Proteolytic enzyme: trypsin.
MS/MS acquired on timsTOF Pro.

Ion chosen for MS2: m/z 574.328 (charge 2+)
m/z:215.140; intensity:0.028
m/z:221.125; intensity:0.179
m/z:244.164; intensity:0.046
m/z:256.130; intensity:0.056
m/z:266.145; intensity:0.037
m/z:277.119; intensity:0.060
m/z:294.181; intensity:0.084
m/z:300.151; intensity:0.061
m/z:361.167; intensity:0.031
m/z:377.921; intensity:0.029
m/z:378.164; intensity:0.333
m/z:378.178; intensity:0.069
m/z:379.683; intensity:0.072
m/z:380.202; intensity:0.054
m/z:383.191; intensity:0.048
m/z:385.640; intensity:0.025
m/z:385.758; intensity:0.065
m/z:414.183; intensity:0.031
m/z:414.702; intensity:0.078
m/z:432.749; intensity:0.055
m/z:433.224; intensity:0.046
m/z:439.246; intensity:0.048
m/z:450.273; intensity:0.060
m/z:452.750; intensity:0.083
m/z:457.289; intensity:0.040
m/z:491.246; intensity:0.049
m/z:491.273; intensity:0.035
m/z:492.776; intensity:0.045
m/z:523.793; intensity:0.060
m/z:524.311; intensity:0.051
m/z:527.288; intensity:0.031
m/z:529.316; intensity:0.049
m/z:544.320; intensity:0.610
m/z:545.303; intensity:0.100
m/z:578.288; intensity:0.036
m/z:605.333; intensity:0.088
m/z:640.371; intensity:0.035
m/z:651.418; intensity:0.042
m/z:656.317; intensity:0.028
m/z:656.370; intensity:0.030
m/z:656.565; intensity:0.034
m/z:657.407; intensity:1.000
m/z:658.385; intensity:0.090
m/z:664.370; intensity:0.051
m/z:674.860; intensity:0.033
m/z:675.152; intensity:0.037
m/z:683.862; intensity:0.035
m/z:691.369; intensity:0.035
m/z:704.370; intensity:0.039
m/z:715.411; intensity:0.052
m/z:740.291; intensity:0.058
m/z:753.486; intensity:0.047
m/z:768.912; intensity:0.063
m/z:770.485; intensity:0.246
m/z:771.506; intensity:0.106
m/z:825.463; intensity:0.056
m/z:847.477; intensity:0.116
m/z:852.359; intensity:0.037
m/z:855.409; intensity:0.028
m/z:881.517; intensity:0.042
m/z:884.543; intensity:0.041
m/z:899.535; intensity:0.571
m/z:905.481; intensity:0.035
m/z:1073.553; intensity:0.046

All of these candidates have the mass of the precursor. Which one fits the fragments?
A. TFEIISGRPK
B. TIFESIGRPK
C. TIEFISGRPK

TFEIISGRPK, listed as A. Ion types: b and y; matched: 11 for A, 8 for B and 8 for C.

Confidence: almost certain
Interpreted peaks: y2 (244.164); y4 (457.289); y5 (544.320); y6 (657.407); y7 (770.485); y8 (899.535); y8 2+ (450.273); b3 (378.164); b4 (491.246); b6 (691.369); b8 2+ (452.750); y5-NH3 (527.288); y6-NH3 (640.371); y8-H2O (881.517); a2 (221.125); internal FE (277.119)